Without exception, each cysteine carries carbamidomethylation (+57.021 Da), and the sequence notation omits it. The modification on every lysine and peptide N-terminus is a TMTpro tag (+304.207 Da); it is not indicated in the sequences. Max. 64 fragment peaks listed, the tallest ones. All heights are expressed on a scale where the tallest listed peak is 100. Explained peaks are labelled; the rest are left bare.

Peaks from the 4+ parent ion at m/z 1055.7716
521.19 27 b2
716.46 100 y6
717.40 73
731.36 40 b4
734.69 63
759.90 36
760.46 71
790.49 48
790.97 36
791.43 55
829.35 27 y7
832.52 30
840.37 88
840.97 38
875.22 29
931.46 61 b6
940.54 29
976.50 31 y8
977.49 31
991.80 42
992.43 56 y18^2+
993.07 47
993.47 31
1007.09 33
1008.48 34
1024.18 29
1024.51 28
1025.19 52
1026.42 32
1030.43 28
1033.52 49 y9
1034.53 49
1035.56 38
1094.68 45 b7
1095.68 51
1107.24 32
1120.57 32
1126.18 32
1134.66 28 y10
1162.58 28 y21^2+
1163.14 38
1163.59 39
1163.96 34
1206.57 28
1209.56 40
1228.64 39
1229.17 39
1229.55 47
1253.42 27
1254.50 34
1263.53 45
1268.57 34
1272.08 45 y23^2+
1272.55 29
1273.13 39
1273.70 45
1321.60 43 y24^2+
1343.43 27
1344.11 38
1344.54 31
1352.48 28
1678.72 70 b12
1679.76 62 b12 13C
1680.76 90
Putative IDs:
1. ESPLSLYNEELVSMNVQGDYEPTDATGFININSLR (0.90)
Theoretical neutral mass: 4219.0592 Da
Share of listed intensity explained: 26%
Taxon: Homo sapiens
Measured neutral mass: 4219.057 Da

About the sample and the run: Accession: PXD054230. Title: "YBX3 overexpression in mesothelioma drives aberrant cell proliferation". The sample was prepared from Homo sapiens. Sample details: material: cultured cells; mixed conditions: mesothelioma patient-derived cell lines 7T, 8T, 13T and healthy primary control cells. The protease here was trypsin. MS instrument: Orbitrap Fusion Lumos | fragmentation: CID. MS2 resolution: low (0.5 m/z tolerance).